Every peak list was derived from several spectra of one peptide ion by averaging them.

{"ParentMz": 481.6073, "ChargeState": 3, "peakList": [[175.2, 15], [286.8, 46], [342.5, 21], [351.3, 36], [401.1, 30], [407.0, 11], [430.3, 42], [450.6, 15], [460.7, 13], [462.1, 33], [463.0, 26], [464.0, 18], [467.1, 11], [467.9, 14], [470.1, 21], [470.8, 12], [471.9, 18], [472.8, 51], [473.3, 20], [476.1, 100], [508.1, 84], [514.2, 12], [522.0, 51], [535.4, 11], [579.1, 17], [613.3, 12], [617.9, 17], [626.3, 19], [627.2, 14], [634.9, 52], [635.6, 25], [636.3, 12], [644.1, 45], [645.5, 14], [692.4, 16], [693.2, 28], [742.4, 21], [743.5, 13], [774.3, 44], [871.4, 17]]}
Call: REDLVEEIKRR
How sure: secure
PTMs: none
Chemical formula: C60H107N21O20
Monoisotopic mass: 1441.8001 Da
Cleavages seen: 7 of 10
Order taken from the database: E2-D3, I8-R10
Annotation:
634.9,b10^2+
522.0,y8^2+
286.8,y4^2+
644.1,y10^2+
351.3,y5^2+
401.1,b3
742.4,b6
871.4,b7
175.2,y1
743.5,b6 M+1
514.2,b4
613.3,b5

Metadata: Taxonomy: Homo sapiens. Ion dissociation was performed by CID. MS2 resolution: low (0.5 m/z tolerance).